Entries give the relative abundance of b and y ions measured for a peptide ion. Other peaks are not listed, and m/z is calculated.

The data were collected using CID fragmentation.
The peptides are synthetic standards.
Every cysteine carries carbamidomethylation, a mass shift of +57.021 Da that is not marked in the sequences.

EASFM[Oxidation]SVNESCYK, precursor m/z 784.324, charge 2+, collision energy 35
288.119 1 b3
310.176 8 y2
435.187 2 b4
450.200 1 y7++
470.207 17 y3
557.239 41 y4
567.234 15 y9++
582.223 7 b5
640.768 26 y10++
669.255 2 b6
684.284 41 y11++
686.281 25 y5
719.802 4 y12++
768.323 10 b7
800.324 100 y6
882.366 4 b8
899.393 22 y7
986.425 88 y8
1011.409 7 b9
1098.441 4 b10
1133.460 32 y9
1258.471 3 b11
1280.529 6 y10
1367.561 5 y11
1421.535 5 b12

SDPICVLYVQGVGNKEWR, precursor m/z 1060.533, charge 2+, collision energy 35
361.198 5 y2
413.203 1 b4
490.241 2 y3
573.234 1 b5
618.336 4 y4
668.344 2 y11++
672.302 4 b6
732.379 3 y5
774.420 2 y13++
785.386 6 b7
789.400 16 y6
854.435 7 y14++
880.438 1 b16++
888.469 7 y7
945.490 24 y8
948.450 6 b8
959.504 100 y16++
973.477 2 b17++
1047.518 5 b9
1073.549 14 y9
1172.617 14 y10
1175.577 2 b10
1232.598 2 b11
1331.666 3 b12
1335.680 21 y11
1388.688 1 b13
1448.765 14 y12
1502.731 1 b14
1547.833 4 y13
1630.826 1 b15
1707.864 3 y14
1759.868 3 b16
1820.948 1 y15
1945.948 2 b17

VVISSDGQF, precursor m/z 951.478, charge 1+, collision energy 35
294.145 1 y2
312.228 1 b3
351.166 2 y3
399.260 4 b4
466.193 3 y4
486.292 4 b5
553.225 14 y5
601.319 18 b6
640.257 49 y6
658.341 9 b7
753.341 40 y7
786.399 100 b8
852.410 2 y8

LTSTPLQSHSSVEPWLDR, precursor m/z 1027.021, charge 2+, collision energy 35
290.146 1 y2
403.219 3 b4
403.230 3 y3
483.256 1 b9++
500.271 1 b5
526.772 1 b10++
544.772 1 y9++
570.288 1 b11++
589.309 4 y4
613.302 3 y10++
613.356 3 b6
684.344 1 b13++
686.362 93 y5
720.847 2 y12++
732.870 1 b14++
741.414 3 b7
815.405 31 y6
825.910 100 b15++
825.915 100 y14++
828.446 2 b8
876.439 20 y15++
882.452 1 b16++
914.473 10 y7
919.955 25 y16++
939.965 1 b17++
965.505 18 b9
970.479 8 y17++
1001.505 25 y8
1052.537 9 b10
1088.537 42 y9
1139.569 5 b11
1225.596 24 y10
1238.638 20 b12
1312.628 47 y11
1367.680 53 b13
1440.687 10 y12
1464.733 1 b14
1553.771 5 y13
1650.812 22 b15
1650.823 22 y14
1751.871 1 y15
1763.896 4 b16
1838.903 1 y16
1878.923 11 b17

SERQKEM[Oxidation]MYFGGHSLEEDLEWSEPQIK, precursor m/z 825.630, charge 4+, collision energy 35
243.158 2 y4++
251.124 1 b4++
260.197 1 y2
302.476 1 b7+++
315.172 1 b5++
346.157 1 b8+++
351.195 2 y6++
373.183 3 b3
388.255 2 y3
444.235 11 y7++
453.211 2 b7++
468.541 3 b11+++
485.308 66 y4
487.548 7 b12+++
501.242 5 b4
533.234 7 b13+++
562.245 9 b14+++
565.298 3 y9++
600.263 9 b9++
614.351 36 y5
629.337 5 b5
632.971 1 y16+++
642.954 17 b16+++
651.978 3 y17+++
673.797 5 b10++
685.968 17 b17+++
687.333 11 y11++
701.383 69 y6
702.308 31 b11++
724.310 100 b18+++
751.854 12 y12++
755.355 18 y19+++
758.379 18 b6
762.005 76 b19+++
799.035 42 y20+++
799.348 42 b13++
805.019 47 b20+++
808.396 45 y13++
867.046 63 b21+++
887.462 71 y7
891.061 4 y22+++
896.056 64 b22+++
899.406 15 b15++
933.760 67 y23+++
948.952 4 y16++
963.927 9 b16++
971.422 8 b24+++
976.446 7 y24+++
977.463 11 y17++
1016.505 33 y8
1028.449 7 b17++
1028.479 7 y25+++
1036.455 5 b8
1050.997 10 y18++
1071.494 5 y26+++
1085.962 20 b18++
1129.589 13 y9
1132.529 11 y19++
1142.504 27 b19++
1198.049 4 y20++
1199.518 3 b9
1207.025 89 b20++
1244.616 9 y10
1271.567 1 y21++
1300.065 2 b21++
1336.088 1 y22++
1343.581 1 b22++
1346.587 1 b10
1373.658 4 y11
1400.136 1 y23++
1403.608 1 b11
1460.630 1 b12
1502.701 4 y12
1597.689 1 b13
1615.785 1 y13
1702.817 1 y14

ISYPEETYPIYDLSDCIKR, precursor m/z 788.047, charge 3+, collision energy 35
288.668 1 y4++
303.214 1 y2
346.181 6 y5++
364.187 1 b3
416.298 1 y3
446.239 1 y7++
461.239 1 b4
576.329 1 y4
585.285 1 y9++
590.282 1 b5
690.353 3 y11++
691.356 2 y5
719.325 2 b6
820.372 1 b7
822.409 6 y13++
886.930 4 y14++
891.472 1 y7
951.451 5 y15++
983.436 1 b8
999.977 100 y16++
1080.488 1 b9
1081.509 13 y17++
1094.511 1 b18++
1125.025 10 y18++
1169.562 1 y9
1193.573 1 b10
1379.699 1 y11
1471.663 1 b12
1643.810 1 y13
1671.779 1 b14

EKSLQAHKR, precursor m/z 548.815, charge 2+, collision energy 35
175.119 32 y1
256.159 6 y4++
258.145 19 b2
303.214 23 y2
320.188 28 y5++
329.182 9 b6++
345.177 8 b3
397.711 16 b7++
420.246 50 y7++
440.273 58 y3
458.261 21 b4
461.759 24 b8++
484.293 96 y8++
511.310 100 y4
586.320 22 b5
639.369 44 y5
657.357 7 b6
752.453 33 y6
794.416 21 b7
839.485 65 y7
922.510 41 b8
967.580 17 y8

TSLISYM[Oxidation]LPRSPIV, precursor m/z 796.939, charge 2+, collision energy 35
231.170 1 y2
302.171 4 b3
328.223 4 y3
415.255 9 y4
464.768 1 y8++
502.287 2 b5
546.299 1 y9++
571.356 6 y5
589.816 2 y10++
633.332 2 b11++
646.358 8 y11++
665.350 4 b6
668.409 100 y6
681.858 10 b12++
702.900 9 y12++
738.400 34 b13++
746.416 1 y13++
781.493 20 y7
812.386 6 b7
925.470 27 b8
928.528 17 y8
1022.523 3 b9
1091.592 17 y9
1178.624 49 y10
1265.656 12 b11
1291.708 4 y11
1362.709 1 b12
1404.792 1 y12
1475.793 1 b13

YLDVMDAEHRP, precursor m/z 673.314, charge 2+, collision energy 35
272.172 7 y2
277.155 10 b2
305.159 1 y5++
362.672 1 y6++
392.182 34 b3
409.231 19 y3
428.193 4 y7++
477.727 24 y8++
491.250 8 b4
535.240 47 y9++
537.732 1 b9++
538.273 11 y4
591.782 15 y10++
609.310 37 y5
615.782 100 b10++
622.291 6 b5
724.337 39 y6
737.317 10 b6
808.355 3 b7
855.378 67 y7
937.397 5 b8
954.446 25 y8
1069.473 36 y9
1074.456 10 b9
1182.557 1 y10
1230.557 4 b10

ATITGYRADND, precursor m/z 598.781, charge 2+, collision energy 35
173.092 1 b2
248.088 4 y2
286.176 5 b3
363.115 18 y3
377.162 1 y6++
382.208 2 b7++
387.224 31 b4
417.727 2 b8++
434.152 27 y4
444.245 9 b5
456.196 10 y8++
475.241 10 b9++
512.738 71 y9++
532.262 96 b10++
563.262 13 y10++
590.253 100 y5
607.309 3 b6
753.316 34 y6
763.410 33 b7
810.338 95 y7
834.447 38 b8
911.385 81 y8
949.474 10 b9
1024.469 12 y9
1063.517 3 b10